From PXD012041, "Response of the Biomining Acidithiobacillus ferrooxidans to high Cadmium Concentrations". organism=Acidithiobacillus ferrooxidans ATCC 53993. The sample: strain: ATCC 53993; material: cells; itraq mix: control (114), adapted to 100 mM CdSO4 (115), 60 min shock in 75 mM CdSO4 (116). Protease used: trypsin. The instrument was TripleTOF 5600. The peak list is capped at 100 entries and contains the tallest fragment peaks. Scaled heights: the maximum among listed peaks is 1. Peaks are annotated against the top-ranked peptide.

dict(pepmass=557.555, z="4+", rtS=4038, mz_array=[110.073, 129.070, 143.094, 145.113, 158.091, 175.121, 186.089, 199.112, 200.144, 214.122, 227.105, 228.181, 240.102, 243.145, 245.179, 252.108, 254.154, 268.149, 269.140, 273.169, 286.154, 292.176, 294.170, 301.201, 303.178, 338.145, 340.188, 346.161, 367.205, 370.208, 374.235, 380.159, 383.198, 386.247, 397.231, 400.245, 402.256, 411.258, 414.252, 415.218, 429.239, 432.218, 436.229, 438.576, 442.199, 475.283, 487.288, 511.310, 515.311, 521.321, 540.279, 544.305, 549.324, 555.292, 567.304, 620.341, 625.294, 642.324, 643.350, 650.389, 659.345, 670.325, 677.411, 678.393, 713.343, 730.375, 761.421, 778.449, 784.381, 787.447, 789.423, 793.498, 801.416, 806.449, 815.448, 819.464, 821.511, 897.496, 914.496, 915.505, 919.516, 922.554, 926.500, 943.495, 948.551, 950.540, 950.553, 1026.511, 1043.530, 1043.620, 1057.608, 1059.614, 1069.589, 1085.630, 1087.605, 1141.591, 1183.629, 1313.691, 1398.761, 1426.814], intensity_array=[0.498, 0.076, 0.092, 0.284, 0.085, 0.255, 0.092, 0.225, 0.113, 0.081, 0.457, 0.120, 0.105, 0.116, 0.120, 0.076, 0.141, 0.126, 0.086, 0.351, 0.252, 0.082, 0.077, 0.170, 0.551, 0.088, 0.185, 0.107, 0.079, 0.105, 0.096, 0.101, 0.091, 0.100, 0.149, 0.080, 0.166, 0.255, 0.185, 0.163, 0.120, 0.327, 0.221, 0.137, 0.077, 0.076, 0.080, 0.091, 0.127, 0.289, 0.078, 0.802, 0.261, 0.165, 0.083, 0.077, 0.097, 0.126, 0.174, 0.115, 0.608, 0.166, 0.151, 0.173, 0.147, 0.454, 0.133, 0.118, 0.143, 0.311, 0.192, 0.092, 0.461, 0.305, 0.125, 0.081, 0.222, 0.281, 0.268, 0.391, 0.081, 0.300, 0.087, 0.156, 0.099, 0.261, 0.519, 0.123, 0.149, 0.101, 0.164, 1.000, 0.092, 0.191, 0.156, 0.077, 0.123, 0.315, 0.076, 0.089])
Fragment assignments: y1 at 175.121, y2 at 303.178, y3 at 432.218, y5 at 659.345, y6 at 730.375, y7 at 801.416, y8 at 914.496, y9 at 1043.530, b1 at 273.169, b2 at 436.229, b3 at 549.324, b4 at 821.511, b4²⁺ at 411.258, b5 at 950.553, b6 at 1087.605, b6²⁺ at 544.305, b8 at 1313.691, b8³⁺ at 438.576, b9 at 1426.814, y1-NH3 at 158.091, y2-NH3 at 286.154, y5-NH3 at 642.324, y7-NH3 at 784.381, y8-NH3 at 897.496, y9-NH3 at 1026.511, b4-H2O²⁺ at 402.256, b6-H2O at 1069.589, a3 at 521.321, a5 at 922.554, a6 at 1059.614, int. PEL at 340.188, int. LAAN at 370.208, int. YLK(+144.10)E at 678.393, immonium H at 110.073
Best hit: (+144.10)-QYLK(+144.10)EHPELAANIEQR
Confidence: 99%
PTMs: an iTRAQ 4-plex tag on the N-terminus and an iTRAQ 4-plex tag on K4
Matched intensity: 54%
Bonds covered: 14 of 15
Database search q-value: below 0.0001
Measured neutral mass: 2226.191 Da
Order not fixed by the main ion series: N12-I13